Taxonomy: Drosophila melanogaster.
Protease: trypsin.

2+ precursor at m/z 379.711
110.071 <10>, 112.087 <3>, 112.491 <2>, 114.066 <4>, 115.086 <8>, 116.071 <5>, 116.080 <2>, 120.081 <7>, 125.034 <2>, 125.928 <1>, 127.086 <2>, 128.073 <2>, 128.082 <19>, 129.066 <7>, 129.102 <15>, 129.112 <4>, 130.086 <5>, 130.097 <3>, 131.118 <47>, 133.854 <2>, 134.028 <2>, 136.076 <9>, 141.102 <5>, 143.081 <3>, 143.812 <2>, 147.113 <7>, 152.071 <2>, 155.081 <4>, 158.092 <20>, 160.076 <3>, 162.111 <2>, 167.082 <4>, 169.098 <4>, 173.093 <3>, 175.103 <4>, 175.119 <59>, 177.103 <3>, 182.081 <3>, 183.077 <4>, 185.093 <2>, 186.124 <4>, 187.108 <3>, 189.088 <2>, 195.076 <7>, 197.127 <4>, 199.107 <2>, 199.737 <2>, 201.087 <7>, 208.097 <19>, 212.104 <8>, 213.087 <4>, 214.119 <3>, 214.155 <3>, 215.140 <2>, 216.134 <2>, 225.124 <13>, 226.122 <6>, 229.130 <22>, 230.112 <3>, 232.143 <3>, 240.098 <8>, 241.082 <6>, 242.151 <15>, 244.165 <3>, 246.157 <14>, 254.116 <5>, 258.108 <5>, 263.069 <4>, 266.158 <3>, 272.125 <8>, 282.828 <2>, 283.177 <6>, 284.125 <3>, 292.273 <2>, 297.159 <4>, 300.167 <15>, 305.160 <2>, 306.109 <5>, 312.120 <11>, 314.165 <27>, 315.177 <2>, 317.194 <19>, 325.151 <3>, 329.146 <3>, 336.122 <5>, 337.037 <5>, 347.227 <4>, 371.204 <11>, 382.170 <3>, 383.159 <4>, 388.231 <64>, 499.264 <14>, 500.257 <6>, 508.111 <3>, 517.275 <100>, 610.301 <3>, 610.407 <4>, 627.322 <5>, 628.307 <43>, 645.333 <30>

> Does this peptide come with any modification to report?
No modification to report.

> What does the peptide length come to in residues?
The peptide has 7 residues.

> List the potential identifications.
LQEAAAR
Estimated confidence: 99%

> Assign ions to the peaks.
175.119 [y1] | 246.157 [y2] | 317.194 [y3] | 388.231 [y4] | 517.275 [y5] | 645.333 [y6] | 242.151 [b2] | 158.092 [y1-NH3] | 229.130 [y2-NH3] | 300.167 [y3-NH3] | 499.264 [y5-H2O] | 627.322 [y6-H2O] | 628.307 [y6-NH3] | 314.165 [y6-H2O++] | 225.124 [b2-NH3] | 214.155 [a2] | 115.086 [internal-AA-CO] | 143.081 [internal-AA] | 173.093 [internal-EA-CO] | 183.077 [internal-EA-H2O] | 201.087 [internal-EA] | 214.119 [internal-AAA] | 230.112 [internal-QE-CO] | 240.098 [internal-QE-H2O] | 254.116 [internal-EAA-H2O] | 258.108 [internal-QE] | 272.125 [internal-EAA] | 329.146 [internal-QEA] | 112.087 [R-NH3 immonium] | 129.112 [R immonium]

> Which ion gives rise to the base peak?
The peak at m/z 517.275 is y5: the last 5 residues (EAAAR), charge 1+.

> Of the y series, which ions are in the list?
y1, y2, y3, y4, y5 and y6.

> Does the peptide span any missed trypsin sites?
Missed cleavages: none.

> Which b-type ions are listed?
b2.